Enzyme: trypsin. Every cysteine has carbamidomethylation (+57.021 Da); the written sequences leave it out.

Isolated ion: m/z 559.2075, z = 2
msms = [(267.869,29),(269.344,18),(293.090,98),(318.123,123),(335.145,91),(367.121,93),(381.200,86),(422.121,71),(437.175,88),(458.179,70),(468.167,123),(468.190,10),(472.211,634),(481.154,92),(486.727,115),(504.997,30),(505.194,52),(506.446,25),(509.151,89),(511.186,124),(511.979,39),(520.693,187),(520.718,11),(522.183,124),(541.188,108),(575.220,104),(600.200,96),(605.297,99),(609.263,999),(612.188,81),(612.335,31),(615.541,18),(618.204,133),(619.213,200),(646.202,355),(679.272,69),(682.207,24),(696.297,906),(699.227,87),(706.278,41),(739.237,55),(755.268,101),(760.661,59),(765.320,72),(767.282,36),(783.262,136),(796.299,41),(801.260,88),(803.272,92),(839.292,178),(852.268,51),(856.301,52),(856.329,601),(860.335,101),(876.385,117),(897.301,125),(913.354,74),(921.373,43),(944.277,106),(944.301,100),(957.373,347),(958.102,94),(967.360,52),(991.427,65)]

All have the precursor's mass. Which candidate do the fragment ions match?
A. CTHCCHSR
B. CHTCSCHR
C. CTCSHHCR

Option: C; peptide: CTCSHHCR.

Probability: 0.99
Assigned peaks:
m/z 335.145: y2
m/z 472.211: y3
m/z 609.263: y4
m/z 696.297: y5
m/z 856.329: y6
m/z 957.373: y7
m/z 422.121: b3
m/z 509.151: b4
m/z 646.202: b5
m/z 783.262: b6
m/z 318.123: y2-NH3
m/z 679.272: y5-NH3
m/z 839.292: y6-NH3
m/z 481.154: a4
m/z 755.268: a6
m/z 522.183: internal-CSHH